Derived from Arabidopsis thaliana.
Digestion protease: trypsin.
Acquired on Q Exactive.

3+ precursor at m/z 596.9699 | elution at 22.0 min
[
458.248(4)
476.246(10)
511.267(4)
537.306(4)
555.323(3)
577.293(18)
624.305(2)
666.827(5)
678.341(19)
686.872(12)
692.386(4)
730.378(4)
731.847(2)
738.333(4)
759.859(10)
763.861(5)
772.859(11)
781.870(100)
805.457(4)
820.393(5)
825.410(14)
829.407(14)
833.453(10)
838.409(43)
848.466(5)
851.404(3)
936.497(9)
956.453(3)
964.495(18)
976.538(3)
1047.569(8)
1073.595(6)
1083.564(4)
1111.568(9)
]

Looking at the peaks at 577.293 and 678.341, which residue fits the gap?
Difference 101.048, in line with threonine (T) (residue mass 101.048).

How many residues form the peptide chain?
15 residues in total.

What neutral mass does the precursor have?
The m/z less the proton mass (1.00728), all multiplied by 3, is 1787.888 Da.

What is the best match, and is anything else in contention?
1. ILTERGYMFTTTAER, secure, 99%

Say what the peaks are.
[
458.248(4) unassigned
476.246(10) y4+
511.267(4) unassigned
537.306(4) unassigned
555.323(3) unassigned
577.293(18) y5+
624.305(2) unassigned
666.827(5) y11++
678.341(19) y6+
686.872(12) unassigned
692.386(4) unassigned
730.378(4) unassigned
731.847(2) unassigned
738.333(4) unassigned
759.859(10) unassigned
763.861(5) unassigned
772.859(11) y13-H2O++
781.870(100) y13++
805.457(4) a7+
820.393(5) unassigned
825.410(14) y7+
829.407(14) y14-H2O++
833.453(10) b7+
838.409(43) y14++
848.466(5) unassigned
851.404(3) unassigned
936.497(9) a8+
956.453(3) y8+
964.495(18) b8+
976.538(3) unassigned
1047.569(8) unassigned
1073.595(6) unassigned
1083.564(4) a9+
1111.568(9) b9+
]
Likely interfering peptide: VLVNIEQQSPDIAQGVHGHLTK, 4+, precursor 596.57. Ions: 555.32 y5+, 692.39 y6+, 976.54 y9+, 1047.57 y10+